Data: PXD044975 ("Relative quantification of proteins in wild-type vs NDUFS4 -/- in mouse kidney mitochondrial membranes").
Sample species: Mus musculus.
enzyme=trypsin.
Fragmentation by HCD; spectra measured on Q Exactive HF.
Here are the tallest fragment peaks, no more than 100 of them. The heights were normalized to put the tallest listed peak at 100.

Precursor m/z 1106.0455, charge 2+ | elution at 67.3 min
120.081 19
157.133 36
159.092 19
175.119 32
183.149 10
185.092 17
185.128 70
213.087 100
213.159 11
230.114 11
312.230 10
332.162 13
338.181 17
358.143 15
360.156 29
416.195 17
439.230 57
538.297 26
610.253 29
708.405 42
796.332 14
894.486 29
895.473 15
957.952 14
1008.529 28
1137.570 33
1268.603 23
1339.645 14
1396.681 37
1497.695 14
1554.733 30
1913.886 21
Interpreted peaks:
  213.087 int. PD
  185.128 b2
  439.230 y3
  708.405 y6
  1396.681 y12
  157.133 a2
  1137.570 y9
  175.119 y1
  1554.733 y14
  360.156 int. PDF
  894.486 y7
  1008.529 y8
  538.297 y4
  1268.603 y10
  1913.886 y17
  159.092 imm(W)
  120.081 imm(F)
  338.181 y2
  185.092 int. PD-CO
  1339.645 y11
  1497.695 y13
  213.159 int. LV
  230.114 int. TGA
Peptide call: IAIPDFGTGAMENWGLVTYR
Match probability: 0.99
Close rivals: nothing close
Modifications: none | Calculated mass: 2210.0830 Da | Intensity explained: 84% | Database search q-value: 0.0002 | Neutral mass: 2210.076 Da